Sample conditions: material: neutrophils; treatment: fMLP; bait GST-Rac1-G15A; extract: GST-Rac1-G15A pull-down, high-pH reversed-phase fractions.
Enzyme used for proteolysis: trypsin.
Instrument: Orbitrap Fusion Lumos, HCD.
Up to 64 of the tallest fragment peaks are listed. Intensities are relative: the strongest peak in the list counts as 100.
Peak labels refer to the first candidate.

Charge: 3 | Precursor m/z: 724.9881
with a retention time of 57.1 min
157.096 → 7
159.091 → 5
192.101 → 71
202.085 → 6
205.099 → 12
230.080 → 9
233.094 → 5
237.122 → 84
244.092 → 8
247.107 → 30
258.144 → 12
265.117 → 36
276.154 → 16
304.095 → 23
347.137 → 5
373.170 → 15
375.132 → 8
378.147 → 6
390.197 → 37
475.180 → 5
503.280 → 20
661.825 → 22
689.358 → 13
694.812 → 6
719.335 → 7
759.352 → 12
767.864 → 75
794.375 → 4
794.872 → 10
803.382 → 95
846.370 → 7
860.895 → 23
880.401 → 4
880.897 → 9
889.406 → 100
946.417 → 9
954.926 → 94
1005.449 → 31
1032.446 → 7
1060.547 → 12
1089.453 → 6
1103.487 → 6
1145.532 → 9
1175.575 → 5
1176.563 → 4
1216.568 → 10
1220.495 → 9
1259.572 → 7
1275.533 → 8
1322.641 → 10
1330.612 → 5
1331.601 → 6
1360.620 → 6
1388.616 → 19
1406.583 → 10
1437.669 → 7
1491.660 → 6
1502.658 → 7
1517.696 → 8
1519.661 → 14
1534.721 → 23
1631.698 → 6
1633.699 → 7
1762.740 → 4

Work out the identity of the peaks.
276.154 (y2+); 390.197 (y3+); 503.280 (y4+); 689.358 (y5+); 1060.547 (y8+); 1175.575 (y9+); 1322.641 (y10+); 661.825 (y10++); 1437.669 (y11+); 719.335 (y11++); 1534.721 (y12+); 767.864 (y12++); 803.382 (y13++); 860.895 (y14++); 889.406 (y15++); 954.926 (y16++); 1005.449 (y17++); 265.117 (b2+); 258.144 (y2-H2O+); 373.170 (y3-NH3+); 1517.696 (y12-NH3+); 759.352 (y12-NH3++); 794.375 (y13-H2O++); 794.872 (y13-NH3++); 880.401 (y15-H2O++); 880.897 (y15-NH3++); 946.417 (y16-NH3++); 247.107 (b2-H2O+); 378.147 (b3-H2O+); 237.122 (a2+); 205.099 (internal TM-CO); 233.094 (internal TM); 244.092 (internal NE); 304.095 (internal MGD); 375.132 (internal MGDA); 475.180 (internal PDFD); 159.091 (imm W)

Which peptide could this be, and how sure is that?
YTMGDAPDFDRSQWLNEK
Chance of being right: 0.99
Other contenders: none close

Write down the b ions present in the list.
b2.

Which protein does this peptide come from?
Glutathione S-transferase Mu 1 (Gstm1, P10649), residues 33 to 50 (shared; other genes: 1).

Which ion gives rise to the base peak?
m/z 889.406 is labelled y15++, which refers to the last 15 residues (GDAPDFDRSQWLNEK), charge 2+.